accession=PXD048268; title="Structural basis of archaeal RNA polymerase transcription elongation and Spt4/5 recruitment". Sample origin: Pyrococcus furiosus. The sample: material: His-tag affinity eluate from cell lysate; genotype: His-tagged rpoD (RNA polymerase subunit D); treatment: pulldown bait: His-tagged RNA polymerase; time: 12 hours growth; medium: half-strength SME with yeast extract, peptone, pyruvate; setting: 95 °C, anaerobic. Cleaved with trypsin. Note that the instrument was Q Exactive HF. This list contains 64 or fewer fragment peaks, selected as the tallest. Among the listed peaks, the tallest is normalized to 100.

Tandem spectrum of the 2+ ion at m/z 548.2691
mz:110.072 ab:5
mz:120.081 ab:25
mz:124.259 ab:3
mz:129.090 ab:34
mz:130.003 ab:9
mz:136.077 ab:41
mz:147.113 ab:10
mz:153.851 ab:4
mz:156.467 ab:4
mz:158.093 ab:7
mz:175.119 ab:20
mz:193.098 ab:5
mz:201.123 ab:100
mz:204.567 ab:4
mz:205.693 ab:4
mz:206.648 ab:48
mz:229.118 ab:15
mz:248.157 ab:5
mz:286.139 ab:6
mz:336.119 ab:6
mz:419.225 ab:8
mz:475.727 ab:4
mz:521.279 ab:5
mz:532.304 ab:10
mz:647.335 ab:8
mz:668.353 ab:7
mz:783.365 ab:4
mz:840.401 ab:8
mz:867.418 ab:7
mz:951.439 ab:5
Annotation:
y1 +K: 147.11
y2 +T: 248.16
y4 +GN: 419.23
y5 +L: 532.30
y6 +D: 647.34
y8 +GY: 867.42
b2 +DL: 229.12
b3 +G: 286.14
a2: 201.12
int. GYD: 336.12
imm(Y): 136.08
Suggested sequence: DLGYDLGNTK
Confidence: secure, 99%
Intensity explained: 51% | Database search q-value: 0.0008 | Protein: 8-amino-7-ketopelargonate synthase (PFDSM3638_01260, A0A5C0XNH4) | Residues: 311-320 | Neutral mass: 1094.524 Da